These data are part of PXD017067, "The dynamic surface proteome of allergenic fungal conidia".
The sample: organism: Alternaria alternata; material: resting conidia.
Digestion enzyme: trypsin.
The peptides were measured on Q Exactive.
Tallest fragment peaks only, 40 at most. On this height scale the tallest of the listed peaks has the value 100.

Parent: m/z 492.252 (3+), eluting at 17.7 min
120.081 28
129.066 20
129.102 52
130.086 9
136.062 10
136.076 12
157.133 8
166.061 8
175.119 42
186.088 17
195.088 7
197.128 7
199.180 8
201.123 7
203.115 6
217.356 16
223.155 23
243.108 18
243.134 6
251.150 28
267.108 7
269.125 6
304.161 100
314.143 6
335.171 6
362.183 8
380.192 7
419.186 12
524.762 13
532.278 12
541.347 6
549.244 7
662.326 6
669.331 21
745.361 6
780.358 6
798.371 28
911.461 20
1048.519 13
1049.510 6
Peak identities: b2 (129.066); y1 (175.119); b3 (186.088); int IH-CO (223.155); int GGQ (243.108); int IE (243.134); int IH (251.150); int EH (267.108); y2 (304.161); b4 (314.143); y5^2 (335.171); int HIE-H2O (362.183); int HIE (380.192); y3 (419.186); y8^2 (524.762); y4 (532.278); y5 (669.331); y6-H2O (780.358); y6 (798.371); y7 (911.461); y8 (1048.519)
Peptide call: AGGQIHIEHLDER
ID confidence: 99%
Modifications: none
Formula: C62H99N21O21
Matched intensity: 66%
Neutral mass: 1473.734 Da
Specificity: one end was not made by the enzyme
Order not shown by the fragments: A1-G2